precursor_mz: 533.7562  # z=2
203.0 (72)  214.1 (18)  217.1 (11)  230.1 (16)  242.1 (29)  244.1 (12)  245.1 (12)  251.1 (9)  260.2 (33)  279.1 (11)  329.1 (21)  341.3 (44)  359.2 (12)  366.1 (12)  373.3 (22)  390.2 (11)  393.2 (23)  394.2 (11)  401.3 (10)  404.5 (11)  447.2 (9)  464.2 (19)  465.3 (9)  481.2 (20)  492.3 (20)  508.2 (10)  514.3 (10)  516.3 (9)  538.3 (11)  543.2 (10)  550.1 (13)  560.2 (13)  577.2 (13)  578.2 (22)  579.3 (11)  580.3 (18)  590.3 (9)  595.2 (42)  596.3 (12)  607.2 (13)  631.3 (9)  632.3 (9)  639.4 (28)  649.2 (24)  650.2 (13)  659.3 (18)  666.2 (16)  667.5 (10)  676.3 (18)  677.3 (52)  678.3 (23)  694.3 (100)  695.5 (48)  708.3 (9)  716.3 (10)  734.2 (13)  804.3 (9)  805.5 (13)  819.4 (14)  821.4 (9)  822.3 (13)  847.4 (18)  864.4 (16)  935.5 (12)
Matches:
1. SDYDNVIGAL [99%]
Modified residues: none
Share of listed intensity explained: 41%
Cleavages seen: 7 of 9
Organism: Arabidopsis thaliana
Observed mass: 1065.498 Da
Termini: one end was not made by the enzyme
Order taken from the database: S1-D2, G8-A9
Peak annotations:
ion	m/z
b2	203.0
y3	260.2
b3	366.1
y4	373.3
b4	481.2
b5-H2O	577.2
b5	595.2
b5 13C	596.3
b6-NH3	677.3
b6-NH3 13C	678.3
b6	694.3
b6 13C	695.5
b8-NH3	847.4
b8 or y8	864.4
b9	935.5

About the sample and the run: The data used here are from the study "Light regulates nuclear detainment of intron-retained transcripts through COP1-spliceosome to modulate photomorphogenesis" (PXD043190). The sample was sourced from Arabidopsis thaliana. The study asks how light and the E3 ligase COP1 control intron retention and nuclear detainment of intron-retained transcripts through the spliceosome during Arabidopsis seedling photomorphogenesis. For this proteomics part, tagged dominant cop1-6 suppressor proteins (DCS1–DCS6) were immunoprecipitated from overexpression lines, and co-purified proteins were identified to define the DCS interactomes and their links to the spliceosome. Enzyme used for proteolysis: trypsin. Data were collected with HCD fragmentation on Orbitrap Fusion. Fragments were measured at unit resolution, so match them within 0.5 m/z.